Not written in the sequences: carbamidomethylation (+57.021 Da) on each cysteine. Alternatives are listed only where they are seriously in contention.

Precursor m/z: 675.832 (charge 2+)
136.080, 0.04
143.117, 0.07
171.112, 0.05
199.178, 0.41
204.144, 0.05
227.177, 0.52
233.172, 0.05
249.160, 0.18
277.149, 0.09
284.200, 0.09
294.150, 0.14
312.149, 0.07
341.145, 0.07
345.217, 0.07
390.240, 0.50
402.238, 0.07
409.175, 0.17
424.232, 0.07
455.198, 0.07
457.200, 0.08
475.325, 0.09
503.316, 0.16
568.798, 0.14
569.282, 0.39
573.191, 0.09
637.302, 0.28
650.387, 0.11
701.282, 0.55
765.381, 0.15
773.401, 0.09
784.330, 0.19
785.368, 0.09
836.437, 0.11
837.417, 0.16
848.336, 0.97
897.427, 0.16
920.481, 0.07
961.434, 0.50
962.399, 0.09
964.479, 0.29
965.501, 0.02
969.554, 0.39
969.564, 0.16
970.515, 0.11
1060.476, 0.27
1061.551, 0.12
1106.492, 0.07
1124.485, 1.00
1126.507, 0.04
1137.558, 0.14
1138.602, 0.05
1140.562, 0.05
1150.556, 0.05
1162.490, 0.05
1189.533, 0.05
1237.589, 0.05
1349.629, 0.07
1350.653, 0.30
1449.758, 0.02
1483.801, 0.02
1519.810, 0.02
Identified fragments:
ion	m/z
y2 +M(ox)K	294.150
y3 +D	409.175
y5 +YE	701.282
y6 +F	848.336
y7 +L	961.434
y8 +Y	1124.485
y9 +L	1237.589
b2 +IL	227.177
b3 +Y	390.240
b4 +L	503.316
b5 +F	650.387
y7-CH4SO	897.427
y8-H2O	1106.492
b9-CH4SO	1140.562
a2	199.178
a4	475.325
precursor	1350.653
Peptide call: ILYLFYEDM(ox)K
Probability correct: 0.99
Lower-ranked matches: none
Elemental formula: C65H95N11O18S
Theoretical neutral mass: 1349.6577 Da
Bond coverage: 7 of 9
Observed mass: 1349.649 Da
Order not fixed by the main ion series: Y6-E7, M9-K10

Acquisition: The digesting enzyme was trypsin.